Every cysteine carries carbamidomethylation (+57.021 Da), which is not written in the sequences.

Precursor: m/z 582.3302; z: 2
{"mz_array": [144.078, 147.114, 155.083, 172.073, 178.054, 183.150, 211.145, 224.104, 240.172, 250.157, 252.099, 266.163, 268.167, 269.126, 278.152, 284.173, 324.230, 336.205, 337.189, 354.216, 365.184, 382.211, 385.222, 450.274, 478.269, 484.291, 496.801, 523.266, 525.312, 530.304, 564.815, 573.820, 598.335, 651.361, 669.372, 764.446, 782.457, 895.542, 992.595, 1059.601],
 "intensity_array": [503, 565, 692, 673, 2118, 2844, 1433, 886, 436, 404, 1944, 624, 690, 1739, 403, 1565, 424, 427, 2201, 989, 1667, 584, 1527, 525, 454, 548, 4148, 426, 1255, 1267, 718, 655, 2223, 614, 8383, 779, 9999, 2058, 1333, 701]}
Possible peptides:
#1 NGPILANVTHK [99%]
Formula: C51H86N16O15
Calculated mass: 1162.6459 Da
Error: -0.0 ppm
Explained intensity: 83%
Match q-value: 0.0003
Order taken from the database: none
Peak labels: 144.08 is a2, 147.11 is y1, 155.08 is internal GP, 172.07 is b2, 183.15 is internal PI-CO, 211.15 is internal PI, 252.10 is b3-NH3, 266.16 is y2-H2O, 268.17 is internal GPI, 269.13 is b3, 284.17 is y2, 324.23 is internal PIL, 354.22 is a4, 365.18 is b4-NH3, 382.21 is b4, 385.22 is y3, 478.27 is b5-NH3, 484.29 is y4, 496.80 is y9²⁺, 525.31 is y10²⁺, 573.82 is prec-NH3²⁺, 598.34 is y5, 651.36 is y6-H2O, 669.37 is y6, 764.45 is y7-H2O, 782.46 is y7, 895.54 is y8, 992.60 is y9

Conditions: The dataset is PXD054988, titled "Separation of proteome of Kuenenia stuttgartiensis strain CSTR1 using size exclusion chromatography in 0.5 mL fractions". Species of origin: Candidatus Kuenenia stuttgartensis. Sample details: run type: fraction series; strain: CSTR1; material: cell extract; extract: size exclusion fraction F3 (0.5 mL); fraction: F3. Digestion was done with trypsin. The spectra come from Orbitrap Fusion, and fragmentation was by HCD.